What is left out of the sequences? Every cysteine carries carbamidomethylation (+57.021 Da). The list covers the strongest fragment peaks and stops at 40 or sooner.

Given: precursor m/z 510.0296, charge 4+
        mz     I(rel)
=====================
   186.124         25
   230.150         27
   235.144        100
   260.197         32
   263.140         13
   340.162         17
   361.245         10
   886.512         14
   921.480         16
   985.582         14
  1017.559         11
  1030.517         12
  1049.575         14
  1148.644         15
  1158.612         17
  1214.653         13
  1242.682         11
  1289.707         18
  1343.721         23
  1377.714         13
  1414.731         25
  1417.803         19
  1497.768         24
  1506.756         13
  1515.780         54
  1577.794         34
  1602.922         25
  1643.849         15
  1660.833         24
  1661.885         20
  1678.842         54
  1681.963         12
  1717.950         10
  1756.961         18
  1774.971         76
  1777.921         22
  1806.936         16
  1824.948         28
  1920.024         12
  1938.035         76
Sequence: VYGDGKKGSKKVNDEATKL (prob. 99%)
PTMs: none; Formula: C88H149N25O30; Mass error: -0.5 ppm; Matched intensity: 51%; Measured neutral mass: 2036.089 Da; Order not shown by the fragments: G5-K6, G8-K10, V12-A16, K18-L19
Fragment matches:
GK internal: 186.124
TK internal: 230.150
a2: 235.144
y2: 260.197
b2: 263.140
y3: 361.245
y9: 1017.559
b11: 1148.644
y12: 1289.707
y13: 1417.803
y15: 1602.922
y16: 1717.950
y17-H2O: 1756.961
y17: 1774.971
b17: 1777.921
y18-H2O: 1920.024
y18: 1938.035

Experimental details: The sample was taken from Caenorhabditis elegans. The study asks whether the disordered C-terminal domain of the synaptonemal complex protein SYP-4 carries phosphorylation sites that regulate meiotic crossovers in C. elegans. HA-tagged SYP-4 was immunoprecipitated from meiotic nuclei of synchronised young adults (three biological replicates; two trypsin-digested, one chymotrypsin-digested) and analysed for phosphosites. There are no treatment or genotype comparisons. Sample details: strain: syp-4::ha(ie29); gfp::cosa-1(meIs8); genotype: HA-tagged SYP-4, GFP-tagged COSA-1; material: meiotic nuclei from germline; time: young adult (48 hours after L1); medium: peptone-enriched nematode growth medium with E. coli OP50; treatment: bait: anti-HA antibody (SYP-4::HA); extract: anti-HA immunoprecipitation, in-gel digestion. Digestion enzyme: chymotrypsin.